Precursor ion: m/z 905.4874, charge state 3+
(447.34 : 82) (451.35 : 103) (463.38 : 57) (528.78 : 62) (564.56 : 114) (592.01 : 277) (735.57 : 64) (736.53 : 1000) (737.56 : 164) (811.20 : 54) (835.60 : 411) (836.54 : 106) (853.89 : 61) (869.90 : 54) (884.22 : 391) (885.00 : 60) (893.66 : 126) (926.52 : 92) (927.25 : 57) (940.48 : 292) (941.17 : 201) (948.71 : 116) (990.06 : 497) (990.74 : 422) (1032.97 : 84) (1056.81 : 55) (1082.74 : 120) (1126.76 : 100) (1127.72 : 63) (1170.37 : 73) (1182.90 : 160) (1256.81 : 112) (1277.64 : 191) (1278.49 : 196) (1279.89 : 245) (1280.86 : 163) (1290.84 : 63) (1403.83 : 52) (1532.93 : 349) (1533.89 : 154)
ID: [+304.2071]-ASPAFDYAEFEPHIVPSTK[+304.2071] - high, 99%
PTMs: a TMTpro tag on the N-terminus and a TMTpro tag on K19
Chemical formula: C114[13C]14H190N24[15N]4O36
Calculated mass: 2713.4249 Da
Matched intensity: 68%
Bonds covered: 12 of 18
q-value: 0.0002
From protein: Surfeit locus protein 2 (SURF2, Q15527)
Residues: 58-76
Species: Homo sapiens
Observed mass: 2713.440 Da
Fragment matches: 451.35: y1, 736.53: y4, 835.60: y5, 948.71: y6, 1182.90: y8, 592.01: y8++, 1126.76: y17++, 1170.37: y18++, 463.38: b2, 893.66: b6, 447.34: b6++, 1056.81: b7, 564.56: b8++, 1256.81: b9, 1403.83: b10, 1532.93: b11, 884.22: b13++, 940.48: b14++, 990.06: b15++, 737.56: y4 iso1, 836.54: y5 iso1, 1533.89: b11 iso1

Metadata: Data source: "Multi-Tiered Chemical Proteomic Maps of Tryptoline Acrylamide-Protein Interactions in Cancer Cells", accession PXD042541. The biological source of the sample is Homo sapiens. Enzyme used for proteolysis: trypsin. Fragmentation was carried out by CID. Fragment tolerance: 0.5 m/z.